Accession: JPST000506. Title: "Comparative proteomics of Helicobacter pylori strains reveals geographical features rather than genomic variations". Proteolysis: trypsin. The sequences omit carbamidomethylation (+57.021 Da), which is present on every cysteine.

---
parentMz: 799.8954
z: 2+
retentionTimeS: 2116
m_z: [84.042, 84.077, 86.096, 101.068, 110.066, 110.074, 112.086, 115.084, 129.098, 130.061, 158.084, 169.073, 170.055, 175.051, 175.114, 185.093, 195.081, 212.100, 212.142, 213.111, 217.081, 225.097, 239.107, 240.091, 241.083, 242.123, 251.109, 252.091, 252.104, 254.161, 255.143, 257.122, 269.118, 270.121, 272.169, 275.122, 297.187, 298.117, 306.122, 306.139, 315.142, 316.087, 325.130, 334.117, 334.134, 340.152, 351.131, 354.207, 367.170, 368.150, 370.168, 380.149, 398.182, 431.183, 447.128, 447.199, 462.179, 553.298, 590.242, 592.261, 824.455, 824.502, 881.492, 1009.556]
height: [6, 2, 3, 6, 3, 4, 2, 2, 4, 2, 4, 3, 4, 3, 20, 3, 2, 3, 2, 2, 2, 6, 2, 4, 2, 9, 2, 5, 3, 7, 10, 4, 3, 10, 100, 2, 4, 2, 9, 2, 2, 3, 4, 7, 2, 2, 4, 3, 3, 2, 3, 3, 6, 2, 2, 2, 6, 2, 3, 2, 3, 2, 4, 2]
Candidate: M(ox)WQQQGPGGIIDPR
ID confidence: 90%
Not ruled out: -
Modifications: oxidation on M1
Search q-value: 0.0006
Residues whose order the peaks leave open: M1-W2, P7-D12, P13-R14
Fragment annotation: imm. L/I 86.096; imm. R-NH3 112.086; int GPG 212.100; y2-H2O 254.161; y2-NH3 255.143; int QQ 257.122; b2-CH4SO 270.121; y2 272.169; a2 306.122; int WQ 315.142; b2 334.117; y3-NH3 370.168; b3-CH4SO 398.182; b3 462.179; int PGGIID 553.298; b4 590.242; y8 824.455; y9 881.492; y10 1009.556